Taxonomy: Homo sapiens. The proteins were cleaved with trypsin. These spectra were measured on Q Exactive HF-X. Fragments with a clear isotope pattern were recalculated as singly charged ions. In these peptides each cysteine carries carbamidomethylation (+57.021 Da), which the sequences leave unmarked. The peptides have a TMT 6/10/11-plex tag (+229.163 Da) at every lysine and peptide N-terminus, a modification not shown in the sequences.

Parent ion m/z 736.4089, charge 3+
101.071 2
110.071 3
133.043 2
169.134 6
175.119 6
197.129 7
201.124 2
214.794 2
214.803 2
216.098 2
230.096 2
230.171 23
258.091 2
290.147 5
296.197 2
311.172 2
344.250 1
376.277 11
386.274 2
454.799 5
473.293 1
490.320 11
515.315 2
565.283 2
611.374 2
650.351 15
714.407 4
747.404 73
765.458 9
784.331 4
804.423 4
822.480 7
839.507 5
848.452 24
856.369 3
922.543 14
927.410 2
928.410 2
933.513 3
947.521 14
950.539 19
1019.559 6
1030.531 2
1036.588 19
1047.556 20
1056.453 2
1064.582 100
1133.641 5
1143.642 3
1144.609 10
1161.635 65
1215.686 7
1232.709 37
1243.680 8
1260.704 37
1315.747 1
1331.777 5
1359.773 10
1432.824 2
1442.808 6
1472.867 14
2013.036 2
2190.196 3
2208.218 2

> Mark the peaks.
376.277 -> y1 +K, 490.320 -> y2 +N, 650.351 -> y3 +C, 747.404 -> y4 +P, 848.452 -> y5 +T, 947.521 -> y6 +V, 1143.642 -> y8 +PV, 386.274 -> b1 +R, 515.315 -> b2 +E, 765.458 -> b4 +LH, 822.480 -> b5 +G, 950.539 -> b6 +Q, 1064.582 -> b7 +N, 1161.635 -> b8 +P, 1260.704 -> b9 +V, 1359.773 -> b10 +V, 473.293 -> y2-17, 611.374 -> b3-17, 933.513 -> b6-17, 1047.556 -> b7-17, 1144.609 -> b8-17, 1243.680 -> b9-17, 1442.808 -> b11-18, 922.543 -> a6, 1036.588 -> a7, 1133.641 -> a8, 1232.709 -> a9, 1331.777 -> a10, 169.134 -> internal PV-28, 197.129 -> internal PV, 201.124 -> internal VT, 230.096 -> internal PC-28, 258.091 -> internal PC, 296.197 -> internal PVV, 311.172 -> internal NPV, 101.071 -> imm. Q, 110.071 -> imm. H, 133.043 -> imm. C(cam), 230.171 -> tag ion

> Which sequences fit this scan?
RELHGQNPVVTPCNK
How sure: 99%

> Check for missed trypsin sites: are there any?
missed=1; after R1.

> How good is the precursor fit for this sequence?
Error +0.1 ppm vs. calculated m/z 736.4088.